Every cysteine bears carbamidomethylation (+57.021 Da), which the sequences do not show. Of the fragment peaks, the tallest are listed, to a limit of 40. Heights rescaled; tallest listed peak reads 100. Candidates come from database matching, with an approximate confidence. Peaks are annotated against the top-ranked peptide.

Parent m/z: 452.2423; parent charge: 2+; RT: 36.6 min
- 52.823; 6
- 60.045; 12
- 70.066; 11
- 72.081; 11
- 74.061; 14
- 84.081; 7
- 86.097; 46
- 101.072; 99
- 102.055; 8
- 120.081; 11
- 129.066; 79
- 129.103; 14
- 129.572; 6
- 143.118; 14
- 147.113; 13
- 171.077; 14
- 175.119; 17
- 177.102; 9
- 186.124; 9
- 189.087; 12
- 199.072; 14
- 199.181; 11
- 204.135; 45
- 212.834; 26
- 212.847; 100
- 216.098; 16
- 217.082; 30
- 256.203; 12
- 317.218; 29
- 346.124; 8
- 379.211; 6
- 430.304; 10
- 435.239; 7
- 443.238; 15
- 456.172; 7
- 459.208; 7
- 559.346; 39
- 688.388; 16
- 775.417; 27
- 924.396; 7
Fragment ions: 147.11 is y1, 204.14 is y2, 317.22 is y3, 430.30 is y4, 559.35 is y5, 688.39 is y6, 775.42 is y7, 129.07 is b2, 216.10 is b3, 129.10 is y1-H2O, 186.12 is y2-H2O, 379.21 is y7-H2O(2+), 456.17 is b5-H2O, 101.07 is a2, 443.24 is parent-H2O(2+), 189.09 is internal SE-CO, 199.07 is internal SE-H2O, 217.08 is internal SE, 346.12 is internal SEE, 459.21 is internal SEEI, 60.05 is Imm-S, 84.08 is Imm-K-NH3, 86.10 is Imm-L/I, 102.06 is Imm-E
Candidate: GASEEILGK (secure)
Modified residues: none; Chemical formula: C38H66N10O15; Explained intensity: 67%; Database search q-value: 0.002; Observed mass: 902.470 Da

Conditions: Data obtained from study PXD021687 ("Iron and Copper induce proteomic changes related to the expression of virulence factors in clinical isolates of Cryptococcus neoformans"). Sample organism: Cryptococcus neoformans VNI. Sample details: strain: clinical isolate 2807 (VNI); material: cytoplasmic protein extract of yeast cells; medium: minimal medium. The digesting enzyme was trypsin. The peptides were measured on Q Exactive HF.